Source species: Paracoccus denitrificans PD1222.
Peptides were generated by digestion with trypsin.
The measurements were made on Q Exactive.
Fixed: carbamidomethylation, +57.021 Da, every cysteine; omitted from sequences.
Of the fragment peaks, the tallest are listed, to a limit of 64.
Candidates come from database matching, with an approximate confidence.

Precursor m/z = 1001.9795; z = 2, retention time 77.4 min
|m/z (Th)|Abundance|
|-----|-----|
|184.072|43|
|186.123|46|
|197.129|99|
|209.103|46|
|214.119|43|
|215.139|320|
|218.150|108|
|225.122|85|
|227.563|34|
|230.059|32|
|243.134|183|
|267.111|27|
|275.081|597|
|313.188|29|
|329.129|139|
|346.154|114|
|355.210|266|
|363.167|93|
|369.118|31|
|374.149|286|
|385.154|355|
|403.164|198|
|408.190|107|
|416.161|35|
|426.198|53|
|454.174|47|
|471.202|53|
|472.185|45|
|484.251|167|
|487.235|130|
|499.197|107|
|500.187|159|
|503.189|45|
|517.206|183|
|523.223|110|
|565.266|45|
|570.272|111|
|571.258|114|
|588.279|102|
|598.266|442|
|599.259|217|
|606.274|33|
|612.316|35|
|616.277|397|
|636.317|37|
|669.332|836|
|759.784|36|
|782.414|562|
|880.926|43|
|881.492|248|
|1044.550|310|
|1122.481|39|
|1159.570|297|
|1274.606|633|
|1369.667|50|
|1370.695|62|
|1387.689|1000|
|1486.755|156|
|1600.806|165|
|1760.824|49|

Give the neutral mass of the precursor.
Mass (neutral) 2001.944 Da, computed as (m/z − 1.00728) × 2.

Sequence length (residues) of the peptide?
17 residues long.

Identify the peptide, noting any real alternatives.
EICNVLDDYVIGQEHAK
Match confidence: 99%

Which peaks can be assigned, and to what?
| m/z | ion |
|---|---|
| 186.123 | internal-NV-CO |
| 209.103 | internal-HA |
| 214.119 | internal-NV |
| 215.139 | a2 |
| 218.150 | y2 |
| 225.122 | b2-H2O |
| 243.134 | b2 |
| 267.111 | internal-EH |
| 275.081 | internal-CN |
| 355.210 | y3 |
| 374.149 | internal-CNV |
| 385.154 | b3-H2O |
| 403.164 | b3 |
| 484.251 | y4 |
| 487.235 | internal-ICNV |
| 499.197 | b4-H2O |
| 500.187 | b4-NH3 |
| 517.206 | b4 |
| 588.279 | a5 |
| 598.266 | b5-H2O |
| 599.259 | b5-NH3 |
| 612.316 | y5 |
| 616.277 | b5 |
| 669.332 | y6 |
| 782.414 | y7 |
| 880.926 | y15++ |
| 881.492 | y8 |
| 1044.550 | y9 |
| 1122.481 | b9 |
| 1159.570 | y10 |
| 1274.606 | y11 |
| 1369.667 | y12-H2O |
| 1387.689 | y12 |
| 1486.755 | y13 |
| 1600.806 | y14 |
| 1760.824 | y15 |

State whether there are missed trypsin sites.
Zero.